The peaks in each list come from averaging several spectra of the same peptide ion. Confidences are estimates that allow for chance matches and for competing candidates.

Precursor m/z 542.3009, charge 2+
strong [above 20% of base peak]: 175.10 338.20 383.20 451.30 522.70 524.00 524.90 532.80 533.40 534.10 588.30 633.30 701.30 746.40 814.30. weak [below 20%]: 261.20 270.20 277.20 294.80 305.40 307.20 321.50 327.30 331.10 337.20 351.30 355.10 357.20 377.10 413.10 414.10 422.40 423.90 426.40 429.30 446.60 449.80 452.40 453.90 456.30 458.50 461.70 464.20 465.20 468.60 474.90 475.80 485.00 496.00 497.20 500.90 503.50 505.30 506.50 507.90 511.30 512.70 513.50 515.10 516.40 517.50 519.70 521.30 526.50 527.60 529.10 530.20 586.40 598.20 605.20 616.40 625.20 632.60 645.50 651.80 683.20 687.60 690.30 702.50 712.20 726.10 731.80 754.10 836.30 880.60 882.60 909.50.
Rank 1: Q(pyro)GTILHIYR, 0.99
Share of listed intensity explained: 44%
Bond coverage: 6 of 8
Protein's organism: Schizosaccharomyces pombe
Order not fixed by the main ion series: Q1-T3
Labelled peaks:
ion	m/z
y1	175.10
y2	338.20
y3	451.30
y4	588.30
y5	701.30
y5(2+)	351.30
y6	814.30
b3	270.20
b4	383.20
b6	633.30
b7	746.40
b8	909.50
precursor-18(2+)	532.80
y3+i	452.40

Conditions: This one is from Schizosaccharomyces pombe. Fragmentation type: CID. The fragment scans are low resolution (about ±0.5 m/z).